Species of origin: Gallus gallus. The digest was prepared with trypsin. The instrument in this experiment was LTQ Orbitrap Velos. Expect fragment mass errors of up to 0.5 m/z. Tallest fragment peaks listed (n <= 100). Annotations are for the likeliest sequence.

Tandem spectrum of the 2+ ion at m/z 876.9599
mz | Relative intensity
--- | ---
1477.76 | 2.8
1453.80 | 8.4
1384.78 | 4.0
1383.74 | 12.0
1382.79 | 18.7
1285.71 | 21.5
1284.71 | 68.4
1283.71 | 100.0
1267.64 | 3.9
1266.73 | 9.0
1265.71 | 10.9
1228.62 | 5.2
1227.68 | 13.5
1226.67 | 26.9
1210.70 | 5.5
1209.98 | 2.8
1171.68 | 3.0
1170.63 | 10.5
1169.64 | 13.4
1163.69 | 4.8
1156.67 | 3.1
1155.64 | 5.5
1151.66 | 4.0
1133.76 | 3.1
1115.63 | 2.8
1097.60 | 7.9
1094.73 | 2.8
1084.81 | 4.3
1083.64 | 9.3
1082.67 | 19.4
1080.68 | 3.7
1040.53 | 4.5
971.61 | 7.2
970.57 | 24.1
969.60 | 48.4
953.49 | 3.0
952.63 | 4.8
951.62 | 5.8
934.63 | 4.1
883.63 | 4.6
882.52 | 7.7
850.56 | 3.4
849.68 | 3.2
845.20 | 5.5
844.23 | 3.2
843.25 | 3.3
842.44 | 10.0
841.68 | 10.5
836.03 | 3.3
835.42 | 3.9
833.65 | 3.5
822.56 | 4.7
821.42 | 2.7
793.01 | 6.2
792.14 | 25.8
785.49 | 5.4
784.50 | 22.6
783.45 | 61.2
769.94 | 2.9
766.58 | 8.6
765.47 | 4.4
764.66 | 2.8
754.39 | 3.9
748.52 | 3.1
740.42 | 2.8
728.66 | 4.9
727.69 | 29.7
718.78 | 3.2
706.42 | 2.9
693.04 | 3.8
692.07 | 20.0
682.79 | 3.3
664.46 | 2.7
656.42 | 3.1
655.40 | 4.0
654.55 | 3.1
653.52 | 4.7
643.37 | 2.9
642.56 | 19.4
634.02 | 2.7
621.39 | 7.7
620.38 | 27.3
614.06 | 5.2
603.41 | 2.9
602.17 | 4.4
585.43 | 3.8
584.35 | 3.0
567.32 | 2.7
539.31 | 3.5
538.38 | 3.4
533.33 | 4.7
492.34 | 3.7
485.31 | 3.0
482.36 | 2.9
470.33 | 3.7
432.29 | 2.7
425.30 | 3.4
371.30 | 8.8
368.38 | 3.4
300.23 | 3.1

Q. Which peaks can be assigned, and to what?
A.
1283.71	y12
1284.71	y12+i
783.45	y6
969.60	y8
727.69	y14(2+)
620.38	y5
1226.67	y11
792.14	y15(2+)
970.57	b11
784.50	b9
692.07	y13(2+)
642.56	y12(2+)
1082.67	y9
1382.79	y13
1227.68	y11+i
1169.64	y10
1383.74	y13+i
1265.71	y12-18
1170.63	y10+i
1083.64	y9+i
371.30	b4
1453.80	y14
882.52	y7
621.39	y5+i
971.61	b11+i
951.62	y8-18
785.49	b9+i
533.33	y4
883.63	y7+i
765.47	y6-18
1151.66	y10-18
470.33	b5
300.23	b3
1133.76	b12
584.35	b7
485.31	y8(2+)
1115.63	b12-18
1477.76	b15
432.29	y3

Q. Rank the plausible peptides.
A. GIEAVGGSLSVYSTREK
Est. probability: 0.99